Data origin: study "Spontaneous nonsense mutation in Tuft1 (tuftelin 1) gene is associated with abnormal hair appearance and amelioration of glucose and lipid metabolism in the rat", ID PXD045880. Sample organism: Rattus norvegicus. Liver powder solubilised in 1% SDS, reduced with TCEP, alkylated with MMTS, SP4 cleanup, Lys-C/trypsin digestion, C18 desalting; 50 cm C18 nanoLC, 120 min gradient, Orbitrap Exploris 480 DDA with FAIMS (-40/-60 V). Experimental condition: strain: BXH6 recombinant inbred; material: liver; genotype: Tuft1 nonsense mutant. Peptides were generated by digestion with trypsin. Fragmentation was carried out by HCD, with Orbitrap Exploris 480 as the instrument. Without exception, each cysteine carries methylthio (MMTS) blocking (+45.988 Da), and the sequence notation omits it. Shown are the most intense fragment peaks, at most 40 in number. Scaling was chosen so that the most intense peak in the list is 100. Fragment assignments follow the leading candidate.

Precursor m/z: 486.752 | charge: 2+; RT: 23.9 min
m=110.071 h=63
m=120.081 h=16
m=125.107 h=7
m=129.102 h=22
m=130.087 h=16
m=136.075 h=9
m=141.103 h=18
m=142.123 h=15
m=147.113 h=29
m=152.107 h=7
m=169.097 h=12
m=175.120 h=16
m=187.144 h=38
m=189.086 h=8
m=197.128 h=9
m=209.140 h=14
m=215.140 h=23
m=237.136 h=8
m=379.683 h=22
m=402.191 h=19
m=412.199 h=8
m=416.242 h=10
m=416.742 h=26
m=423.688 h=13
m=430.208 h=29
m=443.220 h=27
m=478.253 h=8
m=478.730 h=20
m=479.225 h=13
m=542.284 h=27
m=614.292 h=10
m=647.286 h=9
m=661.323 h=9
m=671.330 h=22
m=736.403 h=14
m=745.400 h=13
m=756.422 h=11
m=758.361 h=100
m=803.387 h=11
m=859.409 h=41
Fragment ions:
* 175.120 = y_1
* 443.220 = y_3
* 542.284 = y_4
* 671.330 = y_5
* 758.361 = y_6
* 379.683 = y_6^2
* 859.409 = y_7
* 430.208 = y_7^2
* 215.140 = b_2
* 197.128 = b_2-18
* 187.144 = a_2
* 189.086 = internal TS
* 209.140 = internal VH-28
* 237.136 = internal VH
* 110.071 = imm(H)
Top candidate: LTSEVHMR
Confidence: confident
Bond coverage: 6 of 7
Observed mass: 971.489 Da
Residues whose order the peaks leave open: H6-M7